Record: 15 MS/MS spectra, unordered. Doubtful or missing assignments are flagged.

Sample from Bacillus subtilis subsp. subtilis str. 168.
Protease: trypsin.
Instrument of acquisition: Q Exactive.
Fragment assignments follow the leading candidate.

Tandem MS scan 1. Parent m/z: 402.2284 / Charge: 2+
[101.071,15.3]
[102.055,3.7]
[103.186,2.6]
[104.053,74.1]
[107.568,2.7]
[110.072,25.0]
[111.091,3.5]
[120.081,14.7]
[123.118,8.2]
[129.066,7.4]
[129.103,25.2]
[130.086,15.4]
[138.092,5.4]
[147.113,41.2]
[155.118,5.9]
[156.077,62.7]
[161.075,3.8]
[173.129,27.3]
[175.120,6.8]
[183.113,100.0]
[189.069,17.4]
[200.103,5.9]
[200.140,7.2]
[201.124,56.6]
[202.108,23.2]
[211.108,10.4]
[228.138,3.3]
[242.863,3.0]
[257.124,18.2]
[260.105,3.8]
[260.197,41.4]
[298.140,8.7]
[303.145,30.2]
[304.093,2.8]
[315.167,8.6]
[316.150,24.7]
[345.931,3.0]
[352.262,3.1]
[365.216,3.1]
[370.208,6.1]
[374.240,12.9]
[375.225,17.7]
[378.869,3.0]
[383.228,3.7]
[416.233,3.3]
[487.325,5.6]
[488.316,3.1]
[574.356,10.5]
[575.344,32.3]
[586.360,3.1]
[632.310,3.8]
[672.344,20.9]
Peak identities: 147.113 (y1 +K), 260.197 (y2 +I), 375.225 (y3 +N(deam)), 488.316 (y4 +L), 575.344 (y5 +S), 316.150 (b3 +EVS), 129.103 (y1-18), 130.086 (y1-17), 211.108 (b2-18), 298.140 (b3-18), 102.055 (a1), 201.124 (a2)
Candidate: EVSLN(deam)IK [0.98]

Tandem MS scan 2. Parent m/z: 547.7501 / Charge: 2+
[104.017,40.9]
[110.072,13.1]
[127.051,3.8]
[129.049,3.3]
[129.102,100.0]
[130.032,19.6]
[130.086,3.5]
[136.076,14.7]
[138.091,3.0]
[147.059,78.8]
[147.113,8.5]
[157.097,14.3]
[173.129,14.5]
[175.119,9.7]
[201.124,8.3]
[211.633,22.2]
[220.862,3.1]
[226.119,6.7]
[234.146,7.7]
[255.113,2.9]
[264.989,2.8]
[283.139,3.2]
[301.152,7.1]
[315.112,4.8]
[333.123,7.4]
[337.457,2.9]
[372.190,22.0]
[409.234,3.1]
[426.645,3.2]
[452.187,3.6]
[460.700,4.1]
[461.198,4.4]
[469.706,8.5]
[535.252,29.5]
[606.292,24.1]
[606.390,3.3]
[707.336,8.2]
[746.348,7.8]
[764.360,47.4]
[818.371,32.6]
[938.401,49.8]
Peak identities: 147.113 (y1 +K), 301.152 (y3 +N[-17.0265]G), 372.190 (y4 +A), 535.252 (y5 +Y), 606.292 (y6 +A), 707.336 (y7 +T), 764.360 (y8 +G), 938.401 (y9 +C[+71.0371]), 469.706 (y9^2), 157.097 (b2 +GV), 130.086 (y1-17), 283.139 (y3-18), 746.348 (y8-18), 460.700 (y9-18^2), 461.198 (y9-17^2), 129.102 (a2), 315.112 (C[+71.0371]GT-18 internal), 333.123 (C[+71.0371]GT internal), 136.076 (immonium Y)
Candidate: GVC[+71.0371]GTAYAN[-17.0265]GK [0.40]

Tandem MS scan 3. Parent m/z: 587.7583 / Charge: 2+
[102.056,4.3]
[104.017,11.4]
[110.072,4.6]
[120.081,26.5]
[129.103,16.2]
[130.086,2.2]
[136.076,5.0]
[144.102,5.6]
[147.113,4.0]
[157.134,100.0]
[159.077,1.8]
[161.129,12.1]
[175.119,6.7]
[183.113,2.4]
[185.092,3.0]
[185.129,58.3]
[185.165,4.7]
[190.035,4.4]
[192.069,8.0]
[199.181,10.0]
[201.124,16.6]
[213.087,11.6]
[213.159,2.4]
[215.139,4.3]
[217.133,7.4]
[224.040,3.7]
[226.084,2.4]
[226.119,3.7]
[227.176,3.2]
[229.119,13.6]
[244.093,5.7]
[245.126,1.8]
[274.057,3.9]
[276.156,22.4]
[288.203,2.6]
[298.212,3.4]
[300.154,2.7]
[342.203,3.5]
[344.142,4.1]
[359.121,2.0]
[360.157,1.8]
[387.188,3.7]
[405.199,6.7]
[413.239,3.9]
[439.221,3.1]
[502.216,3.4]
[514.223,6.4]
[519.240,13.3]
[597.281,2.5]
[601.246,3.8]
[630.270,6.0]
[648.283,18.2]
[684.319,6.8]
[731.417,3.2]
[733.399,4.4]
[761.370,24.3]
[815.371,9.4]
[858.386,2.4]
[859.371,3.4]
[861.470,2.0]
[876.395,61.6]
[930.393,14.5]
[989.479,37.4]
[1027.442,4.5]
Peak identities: none
Candidate: unidentified

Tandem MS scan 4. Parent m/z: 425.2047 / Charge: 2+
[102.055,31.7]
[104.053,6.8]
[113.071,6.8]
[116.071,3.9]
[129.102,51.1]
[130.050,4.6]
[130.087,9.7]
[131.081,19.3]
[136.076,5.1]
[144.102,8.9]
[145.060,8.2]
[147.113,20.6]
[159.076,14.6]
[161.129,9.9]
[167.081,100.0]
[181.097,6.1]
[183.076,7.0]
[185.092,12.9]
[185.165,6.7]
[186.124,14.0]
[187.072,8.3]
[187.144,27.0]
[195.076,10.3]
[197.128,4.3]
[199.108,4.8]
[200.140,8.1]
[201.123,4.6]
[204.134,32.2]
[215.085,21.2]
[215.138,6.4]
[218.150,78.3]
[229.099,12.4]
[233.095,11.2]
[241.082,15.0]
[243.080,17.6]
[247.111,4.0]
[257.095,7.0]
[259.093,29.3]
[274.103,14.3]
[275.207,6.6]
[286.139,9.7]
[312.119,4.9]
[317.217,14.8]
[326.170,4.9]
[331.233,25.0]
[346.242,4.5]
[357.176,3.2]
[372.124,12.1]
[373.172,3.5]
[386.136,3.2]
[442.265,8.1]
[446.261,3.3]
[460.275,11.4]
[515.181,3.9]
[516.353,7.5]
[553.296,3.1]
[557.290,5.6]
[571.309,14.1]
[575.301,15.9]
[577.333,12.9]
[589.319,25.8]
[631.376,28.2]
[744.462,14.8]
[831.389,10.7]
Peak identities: 147.113 (y1 +K), 204.134 (y2 +G), 317.217 (y3 +I), 460.275 (y4 +E(me)), 589.319 (y5 +E), 129.102 (y1-18), 130.087 (y1-17), 186.124 (y2-18), 442.265 (y4-18), 571.309 (y5-18), 243.080 (b2-18), 372.124 (b3-18), 515.181 (b4-18), 102.055 (a1), 233.095 (a2), 104.053 (immonium M)
Candidate: EMEE(me)IGK [0.80]

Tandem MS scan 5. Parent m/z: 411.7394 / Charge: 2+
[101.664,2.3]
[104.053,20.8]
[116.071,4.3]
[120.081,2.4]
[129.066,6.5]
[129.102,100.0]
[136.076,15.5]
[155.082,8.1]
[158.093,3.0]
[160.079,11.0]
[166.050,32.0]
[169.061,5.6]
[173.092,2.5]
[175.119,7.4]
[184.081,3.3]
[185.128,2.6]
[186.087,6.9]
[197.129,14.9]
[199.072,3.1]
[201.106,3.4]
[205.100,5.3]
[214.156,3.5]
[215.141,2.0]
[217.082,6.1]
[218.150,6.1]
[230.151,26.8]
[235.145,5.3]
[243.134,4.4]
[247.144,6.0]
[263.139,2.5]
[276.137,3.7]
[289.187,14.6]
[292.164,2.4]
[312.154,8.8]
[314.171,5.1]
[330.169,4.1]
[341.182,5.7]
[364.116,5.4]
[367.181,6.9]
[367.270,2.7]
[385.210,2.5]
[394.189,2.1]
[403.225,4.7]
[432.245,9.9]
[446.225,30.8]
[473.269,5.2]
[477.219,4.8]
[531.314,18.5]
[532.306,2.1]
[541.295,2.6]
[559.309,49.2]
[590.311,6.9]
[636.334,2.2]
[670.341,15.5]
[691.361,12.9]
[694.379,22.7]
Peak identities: 218.150 (y2 +AK), 289.187 (y3 +A), 432.245 (y4 +E(me)), 531.314 (y5 +V), 694.379 (y6 +Y), 292.164 (b2 +KY), 129.102 (y1-18), 403.225 (precursor-17^2), 136.076 (immonium Y)
Candidate: KYVE(me)AAK [0.90]

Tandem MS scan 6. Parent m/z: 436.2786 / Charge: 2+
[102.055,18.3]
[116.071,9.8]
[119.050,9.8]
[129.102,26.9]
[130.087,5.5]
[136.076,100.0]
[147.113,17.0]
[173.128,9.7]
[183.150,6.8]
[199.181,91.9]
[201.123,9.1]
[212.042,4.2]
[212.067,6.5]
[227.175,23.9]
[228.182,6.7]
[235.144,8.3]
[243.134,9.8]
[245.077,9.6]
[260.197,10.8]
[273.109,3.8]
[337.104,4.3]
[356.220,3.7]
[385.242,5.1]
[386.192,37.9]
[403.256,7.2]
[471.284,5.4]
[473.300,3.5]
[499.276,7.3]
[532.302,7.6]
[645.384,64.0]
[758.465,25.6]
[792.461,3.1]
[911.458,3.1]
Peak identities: 147.113 (y1 +K), 260.197 (y2 +I), 403.256 (y3 +E(me)), 532.302 (y4 +E), 645.384 (y5 +L), 758.465 (y6 +L), 227.175 (b2 +IL), 129.102 (y1-18), 130.087 (y1-17), 385.242 (y3-18), 199.181 (a2), 243.134 (LE internal), 273.109 (EE(me) internal), 356.220 (LLE internal), 386.192 (LEE(me) internal), 499.276 (LLEE(me) internal), 102.055 (immonium E)
Candidate: ILLEE(me)IK [0.85]

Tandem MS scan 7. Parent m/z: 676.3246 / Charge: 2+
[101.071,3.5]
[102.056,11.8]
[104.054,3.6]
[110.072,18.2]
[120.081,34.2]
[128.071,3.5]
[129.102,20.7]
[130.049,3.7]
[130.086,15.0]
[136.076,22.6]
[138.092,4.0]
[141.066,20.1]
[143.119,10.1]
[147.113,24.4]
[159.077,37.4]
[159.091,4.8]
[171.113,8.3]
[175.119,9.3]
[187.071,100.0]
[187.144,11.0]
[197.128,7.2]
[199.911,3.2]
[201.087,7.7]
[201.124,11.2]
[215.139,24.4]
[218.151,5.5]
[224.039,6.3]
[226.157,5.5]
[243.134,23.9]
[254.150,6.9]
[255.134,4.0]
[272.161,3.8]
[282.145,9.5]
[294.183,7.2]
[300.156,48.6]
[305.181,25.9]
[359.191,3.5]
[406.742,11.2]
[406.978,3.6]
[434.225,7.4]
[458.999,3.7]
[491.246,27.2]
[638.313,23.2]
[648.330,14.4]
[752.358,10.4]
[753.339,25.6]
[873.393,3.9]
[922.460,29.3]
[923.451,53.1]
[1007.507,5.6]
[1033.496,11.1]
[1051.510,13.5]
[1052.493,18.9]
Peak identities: 147.113 (y1 +K), 218.151 (y2 +A), 305.181 (y3 +S), 434.225 (y4 +E), 491.246 (y5 +G), 638.313 (y6 +F), 753.339 (y7 +N(deam)), 923.451 (y9 +GI), 1052.493 (y10 +E), 187.071 (b2 +GE), 300.156 (b3 +L), 129.102 (y1-18), 130.086 (y1-17), 201.124 (y2-17), 282.145 (b3-18), 159.077 (a2), 272.161 (a3), 143.119 (GI-28 internal), 171.113 (GI internal), 215.139 (EL-28 internal), 243.134 (EL internal), 102.056 (immonium E), 120.081 (immonium F)
Candidate: GELEGIN(deam)FGESAK [0.80] / GELEGINFGESAK selected as M+1 [0.20]
Deamidation and a 13C precursor both add about 1 Da.

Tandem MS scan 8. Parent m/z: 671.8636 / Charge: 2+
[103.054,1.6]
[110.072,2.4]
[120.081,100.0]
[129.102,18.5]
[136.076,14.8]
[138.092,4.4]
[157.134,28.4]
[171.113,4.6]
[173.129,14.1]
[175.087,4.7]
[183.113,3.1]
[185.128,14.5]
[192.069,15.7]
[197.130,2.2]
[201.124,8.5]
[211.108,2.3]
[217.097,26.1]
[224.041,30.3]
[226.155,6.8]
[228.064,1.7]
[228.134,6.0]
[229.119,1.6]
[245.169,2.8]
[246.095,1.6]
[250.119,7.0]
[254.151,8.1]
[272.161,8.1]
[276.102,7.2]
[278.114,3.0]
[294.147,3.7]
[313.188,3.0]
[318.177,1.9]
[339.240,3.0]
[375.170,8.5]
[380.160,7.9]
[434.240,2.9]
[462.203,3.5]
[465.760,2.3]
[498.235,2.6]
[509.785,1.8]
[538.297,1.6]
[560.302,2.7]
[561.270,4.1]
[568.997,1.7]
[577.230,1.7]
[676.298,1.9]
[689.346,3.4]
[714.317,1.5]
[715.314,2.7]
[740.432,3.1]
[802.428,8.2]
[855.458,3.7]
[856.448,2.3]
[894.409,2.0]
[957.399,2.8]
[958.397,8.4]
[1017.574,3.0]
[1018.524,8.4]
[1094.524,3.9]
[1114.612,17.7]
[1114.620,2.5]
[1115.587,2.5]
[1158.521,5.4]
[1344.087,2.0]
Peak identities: 318.177 (y2 +E(me)R), 560.302 (y4 +LE), 689.346 (y5 +E), 802.428 (y6 +L), 465.760 (y7^2 +K), 1114.612 (y9 +PS), 229.119 (b2 +ID), 211.108 (b2-18), 201.124 (a2)
Candidate: IDPSKLELEE(me)R [0.35]

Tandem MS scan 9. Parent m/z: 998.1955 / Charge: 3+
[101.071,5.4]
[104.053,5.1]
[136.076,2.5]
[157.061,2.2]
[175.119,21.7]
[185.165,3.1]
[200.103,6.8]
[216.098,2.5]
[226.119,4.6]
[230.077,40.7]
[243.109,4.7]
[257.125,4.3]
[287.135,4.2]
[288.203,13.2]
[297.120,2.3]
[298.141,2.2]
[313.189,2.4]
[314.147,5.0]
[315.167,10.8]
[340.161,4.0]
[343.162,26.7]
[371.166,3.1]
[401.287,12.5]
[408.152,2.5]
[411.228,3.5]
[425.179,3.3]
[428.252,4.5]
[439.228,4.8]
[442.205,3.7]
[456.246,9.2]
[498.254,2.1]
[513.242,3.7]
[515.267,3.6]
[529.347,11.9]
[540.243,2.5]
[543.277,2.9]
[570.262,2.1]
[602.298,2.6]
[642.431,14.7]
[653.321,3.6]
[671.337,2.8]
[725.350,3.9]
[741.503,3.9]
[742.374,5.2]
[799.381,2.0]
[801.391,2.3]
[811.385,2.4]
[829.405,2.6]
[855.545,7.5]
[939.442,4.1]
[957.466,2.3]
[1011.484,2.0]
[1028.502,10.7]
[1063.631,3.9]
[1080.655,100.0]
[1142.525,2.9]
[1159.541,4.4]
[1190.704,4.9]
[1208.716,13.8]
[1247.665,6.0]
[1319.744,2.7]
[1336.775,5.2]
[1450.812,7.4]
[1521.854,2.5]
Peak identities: 175.119 (y1 +R), 288.203 (y2 +L), 401.287 (y3 +L), 529.347 (y4 +Q), 642.431 (y5 +L), 741.503 (y6 +V), 855.545 (y7 +N), 1080.655 (y9 +PQ), 1208.716 (y10 +Q), 1336.775 (y11 +Q), 1450.812 (y12 +N), 1521.854 (y13 +A), 230.077 (b2 +NN(deam)), 343.162 (b3 +I), 456.246 (b4 +L), 543.277 (b5 +S), 671.337 (b6 +Q), 742.374 (b7 +A), 829.405 (b8 +S), 957.466 (b9 +Q), 1028.502 (b10 +A), 1159.541 (b11 +M), 1063.631 (y9-17), 1319.744 (y11-17), 653.321 (b6-18), 725.350 (b7-17), 1011.484 (b10-17), 1142.525 (b11-17), 315.167 (a3), 428.252 (a4), 200.103 (QA internal), 216.098 (SQ internal), 226.119 (QP internal), 243.109 (NQ internal), 257.125 (QQ internal), 287.135 (SQA internal), 313.189 (LAQ internal), 314.147 (QAN internal), 340.161 (PQN internal), 371.166 (NQQ internal), 439.228 (PQNV internal), 442.205 (QANQ internal), 101.071 (immonium Q), 104.053 (immonium M)
Candidate: NN(deam)ILSQASQAMLAQANQQPQNVLQLLR [0.65] / N(deam)NILSQASQAMLAQANQQPQNVLQLLR [0.30]
The site of the modification is ambiguous.

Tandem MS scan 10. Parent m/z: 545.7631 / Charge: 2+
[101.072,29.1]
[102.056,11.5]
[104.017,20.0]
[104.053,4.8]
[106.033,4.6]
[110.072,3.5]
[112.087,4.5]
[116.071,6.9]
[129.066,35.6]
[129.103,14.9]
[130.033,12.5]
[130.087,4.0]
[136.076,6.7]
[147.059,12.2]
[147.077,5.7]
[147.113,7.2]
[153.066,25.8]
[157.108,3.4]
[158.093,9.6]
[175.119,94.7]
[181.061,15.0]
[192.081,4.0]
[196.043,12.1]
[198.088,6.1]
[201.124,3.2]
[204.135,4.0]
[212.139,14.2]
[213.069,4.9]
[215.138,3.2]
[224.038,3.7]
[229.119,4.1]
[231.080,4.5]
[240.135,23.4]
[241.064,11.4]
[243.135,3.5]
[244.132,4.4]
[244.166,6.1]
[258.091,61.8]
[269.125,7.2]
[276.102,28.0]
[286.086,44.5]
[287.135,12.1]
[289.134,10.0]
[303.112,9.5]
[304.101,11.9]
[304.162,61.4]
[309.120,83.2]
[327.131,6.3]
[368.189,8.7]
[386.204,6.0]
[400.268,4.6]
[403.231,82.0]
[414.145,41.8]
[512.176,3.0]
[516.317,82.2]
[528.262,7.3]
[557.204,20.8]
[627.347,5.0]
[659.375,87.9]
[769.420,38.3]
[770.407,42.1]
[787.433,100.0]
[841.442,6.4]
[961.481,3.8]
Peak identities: 175.119 (y1 +R), 304.162 (y2 +E), 403.231 (y3 +V), 516.317 (y4 +L), 659.375 (y5 +E[+14.0157]), 787.433 (y6 +Q), 961.481 (y7 +C[+71.0371]), 304.101 (b2 +EC[+71.0371]), 157.108 (y1-18), 158.093 (y1-17), 287.135 (y2-17), 386.204 (y3-17), 769.420 (y6-18), 770.407 (y6-17), 286.086 (b2-18), 414.145 (b3-18), 557.204 (b4-18), 102.056 (a1), 276.102 (a2), 201.124 (VE-28 internal), 229.119 (VE internal), 303.112 (C[+71.0371]Q internal), 101.072 (immonium Q), 112.087 (immonium R-17)
Candidate: EC[+71.0371]QE[+14.0157]LVER [0.40]

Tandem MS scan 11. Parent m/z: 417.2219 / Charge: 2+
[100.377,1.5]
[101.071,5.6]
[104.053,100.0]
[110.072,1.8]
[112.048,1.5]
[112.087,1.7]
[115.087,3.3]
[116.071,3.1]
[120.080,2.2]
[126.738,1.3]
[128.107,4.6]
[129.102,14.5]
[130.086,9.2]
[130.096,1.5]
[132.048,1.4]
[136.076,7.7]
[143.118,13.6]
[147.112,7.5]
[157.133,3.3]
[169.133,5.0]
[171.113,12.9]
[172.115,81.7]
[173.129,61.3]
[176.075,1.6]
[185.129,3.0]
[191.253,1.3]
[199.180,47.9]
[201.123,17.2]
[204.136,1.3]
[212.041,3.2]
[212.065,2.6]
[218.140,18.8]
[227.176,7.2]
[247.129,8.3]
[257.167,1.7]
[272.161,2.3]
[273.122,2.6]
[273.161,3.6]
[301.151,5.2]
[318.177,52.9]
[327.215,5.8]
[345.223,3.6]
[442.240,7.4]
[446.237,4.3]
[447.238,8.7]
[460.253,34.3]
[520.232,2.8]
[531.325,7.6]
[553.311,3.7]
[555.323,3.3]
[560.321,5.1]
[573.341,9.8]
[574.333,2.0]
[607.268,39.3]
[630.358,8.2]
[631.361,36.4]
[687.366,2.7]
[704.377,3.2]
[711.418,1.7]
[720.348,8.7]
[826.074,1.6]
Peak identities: 318.177 (y2 +E(me)R), 520.232 (y4 +SD), 607.268 (y5 +S), 720.348 (y6 +L), 227.176 (b2 +LL), 301.151 (y2-17), 199.180 (a2), 112.087 (immonium R-17)
Candidate: LLSSDE(me)R [0.80] / LLSSDER(me) [0.05]
The site of the modification is ambiguous.

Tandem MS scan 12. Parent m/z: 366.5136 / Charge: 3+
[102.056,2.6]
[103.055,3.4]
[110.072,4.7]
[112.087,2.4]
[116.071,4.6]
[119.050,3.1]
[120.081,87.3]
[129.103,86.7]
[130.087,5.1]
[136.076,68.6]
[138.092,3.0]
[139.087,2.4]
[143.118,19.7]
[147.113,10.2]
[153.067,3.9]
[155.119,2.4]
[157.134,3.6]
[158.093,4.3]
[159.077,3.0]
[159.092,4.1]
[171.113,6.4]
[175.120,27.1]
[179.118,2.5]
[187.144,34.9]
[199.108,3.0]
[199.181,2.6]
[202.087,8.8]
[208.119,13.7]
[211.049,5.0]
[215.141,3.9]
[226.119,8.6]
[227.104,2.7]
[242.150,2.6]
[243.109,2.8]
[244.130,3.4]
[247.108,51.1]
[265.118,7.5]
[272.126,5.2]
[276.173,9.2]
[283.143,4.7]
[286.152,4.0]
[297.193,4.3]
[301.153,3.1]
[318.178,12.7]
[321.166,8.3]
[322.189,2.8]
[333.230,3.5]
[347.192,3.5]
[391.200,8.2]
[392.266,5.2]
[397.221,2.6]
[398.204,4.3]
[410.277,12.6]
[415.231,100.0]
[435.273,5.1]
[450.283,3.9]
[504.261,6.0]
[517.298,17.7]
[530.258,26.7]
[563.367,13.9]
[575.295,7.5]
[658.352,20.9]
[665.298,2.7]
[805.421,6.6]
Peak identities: 175.120 (y1 +R), 318.178 (y2 +E(me)), 415.231 (y3 +P), 208.119 (y3^2), 530.258 (y4 +D), 658.352 (y5 +K), 805.421 (y6 +F), 158.093 (y1-17), 301.153 (y2-17), 397.221 (y3-18), 398.204 (y3-17), 321.166 (y5-17^2), 665.298 (b5-18), 102.056 (a1), 265.118 (a2), 244.130 (KD internal), 276.173 (FK internal), 391.200 (FKD internal), 112.087 (immonium R-17), 120.081 (immonium F), 136.076 (immonium Y)
Candidate: EYFKDPE(me)R [0.90]

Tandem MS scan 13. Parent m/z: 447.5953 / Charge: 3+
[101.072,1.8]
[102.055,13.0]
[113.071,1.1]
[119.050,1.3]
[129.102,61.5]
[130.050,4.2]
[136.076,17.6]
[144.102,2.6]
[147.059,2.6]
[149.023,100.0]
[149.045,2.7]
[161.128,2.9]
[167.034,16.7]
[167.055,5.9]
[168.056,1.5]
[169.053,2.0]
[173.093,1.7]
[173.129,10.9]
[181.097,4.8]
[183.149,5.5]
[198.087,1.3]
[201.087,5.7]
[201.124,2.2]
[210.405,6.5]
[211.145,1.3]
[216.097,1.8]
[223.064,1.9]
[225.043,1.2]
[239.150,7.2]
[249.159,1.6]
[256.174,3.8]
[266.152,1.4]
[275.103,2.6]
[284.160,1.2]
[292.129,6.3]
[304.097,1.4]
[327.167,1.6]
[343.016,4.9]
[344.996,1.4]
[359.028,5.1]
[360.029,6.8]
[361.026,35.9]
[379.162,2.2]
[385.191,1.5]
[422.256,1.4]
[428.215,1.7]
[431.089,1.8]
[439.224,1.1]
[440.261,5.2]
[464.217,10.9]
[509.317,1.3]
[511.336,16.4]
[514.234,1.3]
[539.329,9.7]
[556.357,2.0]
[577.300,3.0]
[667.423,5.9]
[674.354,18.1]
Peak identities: 464.217 (y3 +C[+71.0371]E[+14.0157]K), 577.300 (y4 +I), 674.354 (y5 +P), 256.174 (b2 +VR), 440.261 (b4 +PS), 539.329 (b5 +V), 667.423 (b6 +K), 129.102 (y1-18), 239.150 (b2-17), 511.336 (a5)
Candidate: VRPSVKPIC[+71.0371]E[+14.0157]K [0.40]

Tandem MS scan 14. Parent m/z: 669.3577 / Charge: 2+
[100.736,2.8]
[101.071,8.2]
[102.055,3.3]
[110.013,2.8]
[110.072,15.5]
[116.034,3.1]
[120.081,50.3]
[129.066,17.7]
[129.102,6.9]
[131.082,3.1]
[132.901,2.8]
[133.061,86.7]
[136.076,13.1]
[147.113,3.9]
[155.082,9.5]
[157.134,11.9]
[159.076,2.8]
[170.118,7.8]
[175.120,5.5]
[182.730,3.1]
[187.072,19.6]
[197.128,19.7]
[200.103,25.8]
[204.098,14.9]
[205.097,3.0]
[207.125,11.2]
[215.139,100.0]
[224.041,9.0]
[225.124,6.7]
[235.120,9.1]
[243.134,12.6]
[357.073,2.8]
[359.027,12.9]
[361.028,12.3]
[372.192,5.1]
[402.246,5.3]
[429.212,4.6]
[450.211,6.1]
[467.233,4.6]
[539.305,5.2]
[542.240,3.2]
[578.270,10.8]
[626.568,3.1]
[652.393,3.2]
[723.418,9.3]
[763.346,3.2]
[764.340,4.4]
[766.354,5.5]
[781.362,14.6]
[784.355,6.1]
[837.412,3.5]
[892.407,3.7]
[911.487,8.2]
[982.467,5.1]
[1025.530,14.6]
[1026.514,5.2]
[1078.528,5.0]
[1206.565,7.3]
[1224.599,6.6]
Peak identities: 175.120 (y1 +R), 402.246 (y4 +GGL), 539.305 (y5 +H), 652.393 (y6 +L), 723.418 (y7 +A), 911.487 (y9 +GM), 1025.530 (y10 +N), 129.066 (b2 +GA), 200.103 (b3 +A), 101.071 (a2), 110.072 (immonium H)
Candidate: GAALNGMALHGGLR [0.99]

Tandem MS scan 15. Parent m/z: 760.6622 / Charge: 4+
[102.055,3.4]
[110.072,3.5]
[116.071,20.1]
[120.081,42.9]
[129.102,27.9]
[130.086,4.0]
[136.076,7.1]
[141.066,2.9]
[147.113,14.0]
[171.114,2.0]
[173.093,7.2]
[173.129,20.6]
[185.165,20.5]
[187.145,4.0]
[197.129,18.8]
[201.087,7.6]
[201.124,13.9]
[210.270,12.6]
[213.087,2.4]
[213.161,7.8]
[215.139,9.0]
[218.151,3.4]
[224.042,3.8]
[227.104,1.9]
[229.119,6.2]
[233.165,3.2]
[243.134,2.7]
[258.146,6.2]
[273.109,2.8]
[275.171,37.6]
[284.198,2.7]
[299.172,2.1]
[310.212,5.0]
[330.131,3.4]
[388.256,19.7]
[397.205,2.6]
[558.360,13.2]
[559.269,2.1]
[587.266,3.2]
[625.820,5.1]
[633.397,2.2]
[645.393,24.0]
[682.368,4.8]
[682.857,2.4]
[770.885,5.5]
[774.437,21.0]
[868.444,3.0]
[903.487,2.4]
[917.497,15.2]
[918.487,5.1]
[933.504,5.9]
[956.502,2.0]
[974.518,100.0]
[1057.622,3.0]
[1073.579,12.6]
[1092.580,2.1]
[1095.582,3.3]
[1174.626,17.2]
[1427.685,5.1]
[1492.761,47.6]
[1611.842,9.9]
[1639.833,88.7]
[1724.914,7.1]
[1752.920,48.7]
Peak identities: 147.113 (y1 +K), 218.151 (y2 +A), 275.171 (y3 +G), 388.256 (y4 +I), 558.360 (y6 +GL), 645.393 (y7 +S), 774.437 (y8 +E), 917.497 (y9 +E(me)), 974.518 (y10 +G), 1073.579 (y11 +V), 1174.626 (y12 +T), 213.161 (b2 +VL), 1092.580 (b9), 625.820 (b11^2 +GT), 682.368 (b12^2 +I), 1492.761 (b13 +E), 1639.833 (b14 +F), 1752.920 (b15 +I), 933.504 (b16^2 +I), 129.102 (y1-18), 130.086 (y1-17), 201.124 (y2-17), 258.146 (y3-17), 956.502 (y10-18), 868.444 (b15-17^2), 185.165 (a2), 1611.842 (a14), 1724.914 (a15), 171.114 (GL internal), 173.093 (GE(me)-28 internal), 187.145 (TI-28 internal), 197.129 (TI-18 internal), 201.087 (GE(me) internal), 215.139 (TI internal), 243.134 (IE internal), 273.109 (E(me)E internal), 284.198 (GLI internal), 330.131 (GE(me)E internal), 102.055 (immonium E), 110.072 (immonium H), 120.081 (immonium F)
Candidate: VLKEENIEHGTIEFIITVGE(me)ESGLIGAK [0.80] / VLKEENIEHGTIEFIITVGEE(me)SGLIGAK [0.10]
The site of the modification is ambiguous.